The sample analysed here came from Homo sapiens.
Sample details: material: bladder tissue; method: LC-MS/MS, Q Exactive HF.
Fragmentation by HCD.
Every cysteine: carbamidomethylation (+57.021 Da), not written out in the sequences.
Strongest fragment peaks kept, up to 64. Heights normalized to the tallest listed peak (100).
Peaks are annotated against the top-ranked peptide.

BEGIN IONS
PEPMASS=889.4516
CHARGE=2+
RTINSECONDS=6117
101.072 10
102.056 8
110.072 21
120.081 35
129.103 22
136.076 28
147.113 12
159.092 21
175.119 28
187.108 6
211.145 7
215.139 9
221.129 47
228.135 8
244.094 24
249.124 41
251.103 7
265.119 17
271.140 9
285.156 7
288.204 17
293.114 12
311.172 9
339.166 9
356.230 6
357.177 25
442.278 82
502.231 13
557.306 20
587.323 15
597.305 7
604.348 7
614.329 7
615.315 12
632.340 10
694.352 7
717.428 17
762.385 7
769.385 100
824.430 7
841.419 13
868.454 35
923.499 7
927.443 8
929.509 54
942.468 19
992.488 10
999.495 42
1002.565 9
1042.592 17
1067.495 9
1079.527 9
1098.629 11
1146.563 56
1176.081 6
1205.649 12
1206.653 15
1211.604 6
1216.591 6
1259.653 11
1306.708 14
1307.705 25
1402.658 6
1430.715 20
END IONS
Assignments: immonium F 120.08, y1 175.12, PL internal 211.15, a2 221.13, NL internal 228.14, b2 249.12, VGN internal 271.14, GNL internal 285.16, y4 442.28, b5-NH3 502.23, y5 557.31, a6 604.35, b6-H2O 614.33, b6-NH3 615.32, b6 632.34, b7-NH3 762.39, y7 769.39, y8 868.45, b9-NH3 992.49, y9 999.50, y10 1146.56, y11 1259.65, y13 1430.72
Candidate: TFVGNLFMVPDDPLGR
Reliability: 0.99
Lower-ranked matches: none
Chemical formula: C81H124N20O23S | Theoretical neutral mass: 1776.8869 Da | Error: +1.0 ppm | Intensity explained: 52% | Source protein: Protein KHNYN (KHNYN, O15037) | Species: Homo sapiens | Order not shown by the fragments: T1-F2, G4-N5, P10-D11, P13-G15
Looks chimeric with: ENLLTYLPDSLTQLR, 2+, precursor 888.48. Ions: b2 244.09, y2 288.20, b3 357.18, y6 717.43, y8 929.51, y9 1042.59, y10 1205.65, y11 1306.71